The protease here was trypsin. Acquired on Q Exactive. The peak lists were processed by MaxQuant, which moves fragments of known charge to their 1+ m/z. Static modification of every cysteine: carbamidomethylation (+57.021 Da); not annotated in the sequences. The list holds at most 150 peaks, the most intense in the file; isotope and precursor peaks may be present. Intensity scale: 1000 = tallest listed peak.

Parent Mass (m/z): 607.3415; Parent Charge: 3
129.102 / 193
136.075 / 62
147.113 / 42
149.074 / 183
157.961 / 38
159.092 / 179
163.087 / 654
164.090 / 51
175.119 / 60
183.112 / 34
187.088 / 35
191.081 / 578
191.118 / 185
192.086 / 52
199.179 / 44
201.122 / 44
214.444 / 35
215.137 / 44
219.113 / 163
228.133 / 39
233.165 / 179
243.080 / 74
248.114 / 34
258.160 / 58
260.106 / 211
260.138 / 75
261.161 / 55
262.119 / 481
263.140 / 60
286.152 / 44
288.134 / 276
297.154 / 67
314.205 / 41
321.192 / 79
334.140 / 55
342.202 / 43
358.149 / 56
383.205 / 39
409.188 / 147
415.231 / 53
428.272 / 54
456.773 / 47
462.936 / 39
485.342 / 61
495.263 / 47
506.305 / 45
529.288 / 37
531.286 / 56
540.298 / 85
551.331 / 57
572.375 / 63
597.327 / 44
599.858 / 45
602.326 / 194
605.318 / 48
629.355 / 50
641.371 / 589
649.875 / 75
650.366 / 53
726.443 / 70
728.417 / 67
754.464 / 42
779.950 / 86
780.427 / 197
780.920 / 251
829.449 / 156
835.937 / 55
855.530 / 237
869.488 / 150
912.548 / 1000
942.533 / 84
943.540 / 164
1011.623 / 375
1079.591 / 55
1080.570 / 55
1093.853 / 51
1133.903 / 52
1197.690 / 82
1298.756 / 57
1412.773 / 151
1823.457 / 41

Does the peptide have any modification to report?
Yes, the following: carbamylation on the N-terminus.

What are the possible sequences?
[Carbamyl]-FAFITWVGPSVSPLKK (0.85)

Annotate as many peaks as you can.
129.102 (y1-H2O), 147.113 (y1), 159.092 (immonium W), 163.087 (a1), 164.090 (a1 isotope), 191.081 (b1), 191.118 (AF-CO internal), 192.086 (b1 isotope), 215.137 (IT internal), 219.113 (AF internal), 233.165 (FI-CO internal), 258.160 (WV-CO internal), 260.138 (TW-CO internal), 261.161 (FI internal), 262.119 (b2), 286.152 (WV internal), 288.134 (TW internal), 409.188 (b3), 428.272 (y8++), 456.773 (y9++), 485.342 (y4), 506.305 (y10++), 572.375 (y5), 605.318 (b5-H2O), 641.371 (y12-NH3++), 649.875 (y12++), 779.950 (y14++), 855.530 (y8), 912.548 (y9), 1011.623 (y10), 1197.690 (y11), 1298.756 (y12)

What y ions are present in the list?
y1, y4, y5, y8, y9, y10, y11, y12 and y14.